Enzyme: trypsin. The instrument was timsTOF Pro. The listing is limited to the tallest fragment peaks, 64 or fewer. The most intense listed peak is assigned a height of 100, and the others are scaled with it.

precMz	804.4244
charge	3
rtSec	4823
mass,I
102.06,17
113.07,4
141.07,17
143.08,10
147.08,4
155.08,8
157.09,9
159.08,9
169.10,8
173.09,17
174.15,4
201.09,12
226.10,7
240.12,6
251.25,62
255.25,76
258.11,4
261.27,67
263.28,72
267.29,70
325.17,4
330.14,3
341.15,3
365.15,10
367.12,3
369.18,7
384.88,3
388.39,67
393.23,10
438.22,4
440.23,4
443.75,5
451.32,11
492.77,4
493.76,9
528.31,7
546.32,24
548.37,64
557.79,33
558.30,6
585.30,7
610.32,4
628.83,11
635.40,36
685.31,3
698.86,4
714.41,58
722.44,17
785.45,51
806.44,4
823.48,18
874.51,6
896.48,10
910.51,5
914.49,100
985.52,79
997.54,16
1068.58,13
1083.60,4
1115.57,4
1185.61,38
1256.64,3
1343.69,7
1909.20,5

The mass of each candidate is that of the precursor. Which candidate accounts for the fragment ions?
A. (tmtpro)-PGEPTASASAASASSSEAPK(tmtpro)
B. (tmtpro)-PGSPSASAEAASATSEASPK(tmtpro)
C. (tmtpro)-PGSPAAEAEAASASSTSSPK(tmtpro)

(C)
Matches among the b and y ions: 3 for A, 4 for B and 16 for C.

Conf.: confident, 99%
Peak labels:
143.08  int AA
159.08  int AS
169.10  int PA
173.09  int AE-CO
201.09  int AE
369.18  int PAAE
451.32  y1
528.31  b3-H2O
546.32  b3
548.37  y2
635.40  y3
714.41  b5
722.44  y4
785.45  b6
806.44  y5-NH3
823.48  y5
896.48  b7-H2O
910.51  y6
914.49  b7
985.52  b8
997.54  y7
1068.58  y8
1185.61  b10
1256.64  b11
1343.69  b12